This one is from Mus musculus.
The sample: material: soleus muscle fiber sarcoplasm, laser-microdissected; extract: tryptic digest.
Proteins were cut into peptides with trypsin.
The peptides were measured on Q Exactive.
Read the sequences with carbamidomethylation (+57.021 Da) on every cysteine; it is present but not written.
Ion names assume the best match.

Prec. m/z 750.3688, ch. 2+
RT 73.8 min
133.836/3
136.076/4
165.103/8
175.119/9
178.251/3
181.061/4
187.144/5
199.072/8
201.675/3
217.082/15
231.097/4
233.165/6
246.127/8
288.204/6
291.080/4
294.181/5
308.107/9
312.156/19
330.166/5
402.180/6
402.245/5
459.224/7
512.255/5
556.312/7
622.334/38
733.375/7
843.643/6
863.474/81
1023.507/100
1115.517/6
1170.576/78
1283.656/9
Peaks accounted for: 622.334 -> y5 | 863.474 -> y7 | 1023.507 -> y8 | 512.255 -> y8++ | 1170.576 -> y9 | 1283.656 -> y10 | 217.082 -> b2 | 330.166 -> b3 | 199.072 -> b2-H2O | 312.156 -> b3-H2O | 459.224 -> b4-H2O | 308.107 -> internal FC | 402.180 -> internal CIQ | 136.076 -> Y immonium
Proposed peptide: ESIFCIQYNVRA [probable]
PTMs: only the fixed ones; Calculated monoisotopic mass: 1498.7238 Da; Precursor error: -0.5 ppm; Order not shown by the fragments: E1-S2, I6-Q7, Y8-A12